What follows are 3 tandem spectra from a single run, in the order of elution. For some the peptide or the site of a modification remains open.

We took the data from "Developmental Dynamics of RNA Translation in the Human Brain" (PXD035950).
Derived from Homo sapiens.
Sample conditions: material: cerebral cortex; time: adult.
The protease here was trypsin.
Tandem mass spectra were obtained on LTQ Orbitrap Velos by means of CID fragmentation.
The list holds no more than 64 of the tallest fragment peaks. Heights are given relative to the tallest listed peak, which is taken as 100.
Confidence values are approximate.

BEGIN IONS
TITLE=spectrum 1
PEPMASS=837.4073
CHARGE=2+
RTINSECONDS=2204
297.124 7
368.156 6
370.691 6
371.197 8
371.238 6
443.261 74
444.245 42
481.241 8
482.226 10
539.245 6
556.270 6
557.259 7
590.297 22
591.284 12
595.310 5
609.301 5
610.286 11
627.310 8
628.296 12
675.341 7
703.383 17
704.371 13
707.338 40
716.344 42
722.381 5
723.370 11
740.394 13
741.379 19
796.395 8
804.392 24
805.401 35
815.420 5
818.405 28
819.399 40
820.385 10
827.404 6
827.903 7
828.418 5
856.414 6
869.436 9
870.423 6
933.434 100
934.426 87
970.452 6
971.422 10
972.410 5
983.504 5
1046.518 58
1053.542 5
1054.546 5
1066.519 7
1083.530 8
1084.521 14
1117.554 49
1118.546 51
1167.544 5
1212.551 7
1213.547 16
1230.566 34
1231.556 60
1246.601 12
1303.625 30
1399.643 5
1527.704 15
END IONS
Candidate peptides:
1) LEQGQ[Deamidated]AIDDLM[Oxidation]PAQK: 95%
Calculated monoisotopic mass: 1672.7978 Da
Share of listed intensity explained: 57%
Cleavages seen: 12 of 14
Order taken from the database: L1-E2, P12-A13
Peak identities: y4 (443.261); y5 (590.297); y6 (703.383); y7 (818.405); y8 (933.434); y9 (1046.518); y10 (1117.554); y11 (1246.601); y12 (1303.625); y13^2+ (716.344); b3 (371.197); b5 (557.259); b6 (628.296); b7 (741.379); b8 (856.414); b9 (971.422); b10 (1084.521); b11 (1231.556); b13 (1399.643); b14 (1527.704); y8-CH4SO (869.436); y13-H2O^2+ (707.338); b5-H2O (539.245); b6-H2O (610.286); b7-H2O (723.370); b10-H2O (1066.519); b11-H2O (1213.547)

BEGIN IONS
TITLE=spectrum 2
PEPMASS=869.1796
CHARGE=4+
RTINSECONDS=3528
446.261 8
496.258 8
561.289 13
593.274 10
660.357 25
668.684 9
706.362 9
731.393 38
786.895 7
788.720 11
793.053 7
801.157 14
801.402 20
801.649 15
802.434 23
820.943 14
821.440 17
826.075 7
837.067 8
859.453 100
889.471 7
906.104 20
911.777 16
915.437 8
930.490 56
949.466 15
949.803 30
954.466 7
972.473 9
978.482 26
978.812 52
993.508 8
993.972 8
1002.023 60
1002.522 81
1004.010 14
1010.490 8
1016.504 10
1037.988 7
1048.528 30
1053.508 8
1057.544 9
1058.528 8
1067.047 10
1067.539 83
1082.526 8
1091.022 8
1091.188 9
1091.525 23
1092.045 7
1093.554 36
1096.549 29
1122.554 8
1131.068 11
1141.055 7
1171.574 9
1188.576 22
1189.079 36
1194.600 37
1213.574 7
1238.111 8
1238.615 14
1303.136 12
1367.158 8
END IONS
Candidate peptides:
1) WSGPLSLQ[Deamidated]EVDEQ[Deamidated]PQHPLHVTYAGAAVDELGK: 50%
2) WSGPLSLQ[Deamidated]EVDEQPQ[Deamidated]HPLHVTYAGAAVDELGK: 30%
3) WSGPLSLQEVDEQ[Deamidated]PQ[Deamidated]HPLHVTYAGAAVDELGK: 10%
Same sequence; the site is what is uncertain.
Peak identities under the best match: y4 (446.261); y5 (561.289); y6 (660.357); y7 (731.393); y8 (802.434); y9 (859.453); y10 (930.490); y11 (1093.554); y12 (1194.600); y16^2+ (820.943); y17^2+ (889.471); y19^2+ (1002.023); y21^2+ (1131.068); y22^2+ (1188.576); y23^2+ (1238.111); y25^2+ (1367.158); y25^3+ (911.777); y26^3+ (949.466); y27^3+ (978.482); y29^3+ (1048.528); y30^3+ (1067.539); y31^3+ (1096.549); b11 (1213.574); b19^2+ (1091.022); y19-NH3^2+ (993.508); y20-H2O^2+ (1057.544); y21-NH3^2+ (1122.554); y16^2+ M+1 (821.440); y26^3+ M+1 (949.803); y27^3+ M+1 (978.812); y19^2+ M+1 (1002.522); y22^2+ M+1 (1189.079); y23^2+ M+1 (1238.615)

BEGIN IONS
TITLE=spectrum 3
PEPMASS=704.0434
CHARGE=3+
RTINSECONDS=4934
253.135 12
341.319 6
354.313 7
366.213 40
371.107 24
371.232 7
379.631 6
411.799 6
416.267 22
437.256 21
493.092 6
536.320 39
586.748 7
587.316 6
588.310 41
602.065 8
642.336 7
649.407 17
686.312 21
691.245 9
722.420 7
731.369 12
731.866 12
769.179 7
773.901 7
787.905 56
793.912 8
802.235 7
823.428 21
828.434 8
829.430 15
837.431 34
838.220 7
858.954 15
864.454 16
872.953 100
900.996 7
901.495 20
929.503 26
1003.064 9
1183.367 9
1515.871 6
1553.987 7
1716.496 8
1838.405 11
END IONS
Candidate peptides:
1) GHSGFFPINYVEILVALPH: 85%
Calculated monoisotopic mass: 2109.1047 Da
Share of listed intensity explained: 52%
Cleavages seen: 5 of 18
Specificity: one end was not made by the enzyme
Order taken from the database: G1-I13, P18-H19
Peak identities: y3 (366.213); y4 (437.256); y5 (536.320); y6 (649.407); b13^2+ (731.369); b14^2+ (787.905); b15^2+ (837.431); b16^2+ (872.953); b17^2+ (929.503); b15-H2O^2+ (828.434); b16-NH3^2+ (864.454); PINYV internal (587.316); b13^2+ M+1 (731.866)